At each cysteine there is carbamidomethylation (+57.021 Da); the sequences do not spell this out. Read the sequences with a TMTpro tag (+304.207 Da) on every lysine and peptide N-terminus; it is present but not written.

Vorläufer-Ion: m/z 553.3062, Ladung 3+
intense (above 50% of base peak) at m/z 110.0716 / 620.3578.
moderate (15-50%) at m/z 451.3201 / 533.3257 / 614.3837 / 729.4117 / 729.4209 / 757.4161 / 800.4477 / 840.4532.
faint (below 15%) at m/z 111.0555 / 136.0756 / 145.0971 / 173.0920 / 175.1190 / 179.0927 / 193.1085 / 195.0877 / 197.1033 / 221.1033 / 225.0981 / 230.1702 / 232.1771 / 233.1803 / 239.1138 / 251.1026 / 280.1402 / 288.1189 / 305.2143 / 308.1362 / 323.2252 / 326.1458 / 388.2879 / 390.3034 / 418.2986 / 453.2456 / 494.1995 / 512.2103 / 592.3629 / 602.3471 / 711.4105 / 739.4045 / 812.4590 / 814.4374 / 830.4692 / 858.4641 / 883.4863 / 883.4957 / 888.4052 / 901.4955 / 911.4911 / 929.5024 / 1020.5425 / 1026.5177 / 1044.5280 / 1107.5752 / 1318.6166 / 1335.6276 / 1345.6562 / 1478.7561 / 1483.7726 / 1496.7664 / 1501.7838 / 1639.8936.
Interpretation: IDSHTADYK (firm, 99%)
Modified residues: only the fixed ones; Intensity explained: 84%; Organism: Python bivittatus; Neutral mass: 1656.897 Da
Annotation:
110.0716: imm(H)
136.0756: imm(Y)
145.0971: internal TA-CO
173.0920: internal TA
197.1033: internal SH-CO
221.1033: internal HT-H2O
225.0981: internal SH
239.1138: internal HT
288.1189: internal TAD
305.2143: intact tag
308.1362: internal SHT-H2O
326.1458: internal SHT
390.3034: a1
418.2986: b1
451.3201: y1
533.3257: b2
592.3629: a3
602.3471: b3-H2O
614.3837: y2
620.3578: b3
729.4117: y3
729.4209: a4
739.4045: b4-H2O
757.4161: b4
800.4477: y4
830.4692: a5
840.4532: b5-H2O
858.4641: b5
883.4863: y5-H2O
901.4955: y5
911.4911: b6-H2O
929.5024: b6
1020.5425: y6-H2O
1026.5177: b7-H2O
1044.5280: b7
1107.5752: y7-H2O

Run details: Derived from Python bivittatus. Sample details: material: heart ventricle tissue; mixed: pooled feeding timepoints (TMT multiplex). Proteolytic enzyme: trypsin. Acquired on Q Exactive HF-X. Fragment m/z values are singly charged equivalents where a charge could be assigned, and as recorded otherwise.